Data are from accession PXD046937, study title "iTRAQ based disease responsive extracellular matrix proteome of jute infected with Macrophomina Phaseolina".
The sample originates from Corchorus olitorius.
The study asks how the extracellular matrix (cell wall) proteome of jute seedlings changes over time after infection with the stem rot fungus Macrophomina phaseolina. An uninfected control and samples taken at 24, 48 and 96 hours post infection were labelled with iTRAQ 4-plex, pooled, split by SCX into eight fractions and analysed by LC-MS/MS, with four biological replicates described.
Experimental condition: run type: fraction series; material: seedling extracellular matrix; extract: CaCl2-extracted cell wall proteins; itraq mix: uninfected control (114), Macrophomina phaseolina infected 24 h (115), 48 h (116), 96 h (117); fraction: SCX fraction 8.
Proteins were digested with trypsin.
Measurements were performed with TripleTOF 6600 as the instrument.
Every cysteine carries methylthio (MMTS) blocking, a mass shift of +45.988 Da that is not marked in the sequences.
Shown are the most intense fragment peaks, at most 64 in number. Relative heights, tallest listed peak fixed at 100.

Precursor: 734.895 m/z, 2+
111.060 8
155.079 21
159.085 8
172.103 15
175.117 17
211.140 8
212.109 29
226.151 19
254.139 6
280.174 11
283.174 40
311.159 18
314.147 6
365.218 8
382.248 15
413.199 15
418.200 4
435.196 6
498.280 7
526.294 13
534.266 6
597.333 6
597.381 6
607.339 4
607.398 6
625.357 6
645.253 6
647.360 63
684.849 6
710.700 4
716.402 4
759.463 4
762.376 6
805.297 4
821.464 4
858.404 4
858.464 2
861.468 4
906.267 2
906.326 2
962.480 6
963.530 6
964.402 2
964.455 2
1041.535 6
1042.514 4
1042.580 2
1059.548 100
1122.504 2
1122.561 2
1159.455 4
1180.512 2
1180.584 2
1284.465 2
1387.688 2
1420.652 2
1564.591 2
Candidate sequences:
- VGPGVPTVDLVMER (99%)
Mods: none | Share of listed intensity explained: 59% | Bonds covered: 10 of 13 | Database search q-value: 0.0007 | Source protein: Peptidase A1 (COLO4_09121, A0A1R3KDB6) | Residues: 344-357 | Organism: Corchorus olitorius | Precursor neutral mass: 1467.775 Da | Order taken from the database: V1-P3, M12-E13
Ions assigned: 155.08 = GP internal, 175.12 = y1, 226.15 = a3, 254.14 = b3, 283.17 = a4, 311.16 = b4, 413.20 = PTVD internal, 435.20 = y3, 534.27 = y4, 625.36 = PTVDLV internal, 647.36 = y5, 762.38 = y6, 861.47 = y7, 962.48 = y8, 1041.54 = y9-H2O, 1042.51 = y9-NH3, 1059.55 = y9